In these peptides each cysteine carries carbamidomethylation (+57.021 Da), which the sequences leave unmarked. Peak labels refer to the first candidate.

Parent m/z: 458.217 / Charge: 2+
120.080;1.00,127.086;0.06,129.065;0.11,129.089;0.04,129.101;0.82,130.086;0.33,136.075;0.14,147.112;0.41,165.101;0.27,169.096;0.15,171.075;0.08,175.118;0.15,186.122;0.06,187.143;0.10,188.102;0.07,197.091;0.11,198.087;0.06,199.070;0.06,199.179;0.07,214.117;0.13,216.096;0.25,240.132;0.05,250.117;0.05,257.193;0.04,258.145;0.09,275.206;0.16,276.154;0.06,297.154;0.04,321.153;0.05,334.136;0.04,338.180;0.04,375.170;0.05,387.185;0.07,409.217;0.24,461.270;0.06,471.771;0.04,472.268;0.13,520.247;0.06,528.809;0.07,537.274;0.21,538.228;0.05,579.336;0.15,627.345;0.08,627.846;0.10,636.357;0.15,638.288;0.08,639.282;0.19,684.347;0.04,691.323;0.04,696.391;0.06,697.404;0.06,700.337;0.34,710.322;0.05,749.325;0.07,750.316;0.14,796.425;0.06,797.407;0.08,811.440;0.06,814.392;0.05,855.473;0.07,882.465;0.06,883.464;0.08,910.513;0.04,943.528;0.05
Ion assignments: 175.118 is y(1) +R; 338.180 is y(2) +Y; 409.217 is y(3) +A; 537.274 is y(4) +Q; 700.337 is y(5) +Y; 216.096 is b(2) +TN; 321.153 is y(2)-NH3; 520.247 is y(4)-NH3; 198.087 is b(2)-H2O; 199.070 is b(2)-NH3; 188.102 is a(2); 136.075 is imm(Y)
Peptide matches:
1. TNYQAYR: 0.99
Modified residues: none
Molecular formula: C40H58N12O13
Theoretical neutral mass: 914.4246 Da
Bond coverage: 5 of 6
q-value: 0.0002
Protein match: Replication factor C subunit 1 (RFC1, P35251)
Protein's organism: Homo sapiens
Precursor neutral mass: 914.419 Da

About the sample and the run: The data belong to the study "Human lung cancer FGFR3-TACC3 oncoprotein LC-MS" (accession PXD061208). Sample organism: Homo sapiens. Experimental condition: strain: A549; material: cell lysate immunoprecipitate; extract: anti-FLAG immunoprecipitation. Enzyme used for proteolysis: trypsin. Setup: Orbitrap Exploris 480, HCD.